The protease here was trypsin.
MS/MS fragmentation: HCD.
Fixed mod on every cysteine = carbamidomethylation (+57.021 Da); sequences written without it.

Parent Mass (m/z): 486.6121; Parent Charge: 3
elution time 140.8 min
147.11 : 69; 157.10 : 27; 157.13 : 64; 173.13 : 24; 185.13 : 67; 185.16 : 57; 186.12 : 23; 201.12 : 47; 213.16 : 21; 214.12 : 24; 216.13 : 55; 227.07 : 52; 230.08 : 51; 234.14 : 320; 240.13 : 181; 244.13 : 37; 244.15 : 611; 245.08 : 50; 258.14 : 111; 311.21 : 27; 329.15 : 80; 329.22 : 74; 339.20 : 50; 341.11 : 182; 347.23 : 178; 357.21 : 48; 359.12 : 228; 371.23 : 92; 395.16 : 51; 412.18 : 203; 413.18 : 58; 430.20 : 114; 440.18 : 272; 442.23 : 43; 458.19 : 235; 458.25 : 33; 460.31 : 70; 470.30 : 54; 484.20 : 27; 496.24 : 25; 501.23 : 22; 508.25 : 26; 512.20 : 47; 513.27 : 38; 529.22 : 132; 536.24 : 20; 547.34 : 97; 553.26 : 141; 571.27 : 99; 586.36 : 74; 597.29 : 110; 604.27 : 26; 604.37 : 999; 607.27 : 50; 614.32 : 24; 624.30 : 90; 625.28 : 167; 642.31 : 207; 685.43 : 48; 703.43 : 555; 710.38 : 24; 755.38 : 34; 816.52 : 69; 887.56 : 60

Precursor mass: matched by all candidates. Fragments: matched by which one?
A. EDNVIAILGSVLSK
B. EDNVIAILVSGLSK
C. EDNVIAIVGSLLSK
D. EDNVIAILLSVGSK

It is C, EDNVIAIVGSLLSK.

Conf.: firm
Labelled peaks:
147.11 → y1
157.10 → VG internal
157.13 → IA-28 internal
173.13 → SL-28 internal
185.13 → IA internal
185.16 → VI-28 internal
186.12 → NV-28 internal
201.12 → SL internal
213.16 → VI internal
214.12 → NV internal
216.13 → y2-18
227.07 → b2-18
230.08 → DN internal
234.14 → y2
240.13 → GSL-18 internal
244.13 → VGS internal
245.08 → b2
258.14 → GSL internal
329.15 → DNV internal
329.22 → y3-18
341.11 → b3-18
347.23 → y3
357.21 → IVGS internal
359.12 → b3
371.23 → GSLL internal
440.18 → b4-18
442.23 → DNVI internal
458.19 → b4
460.31 → y4
547.34 → y5
553.26 → b5-18
571.27 → b5
586.36 → y6-18
604.37 → y6
614.32 → a6
624.30 → b6-18
625.28 → b6-17
642.31 → b6
685.43 → y7-18
703.43 → y7
816.52 → y8
887.56 → y9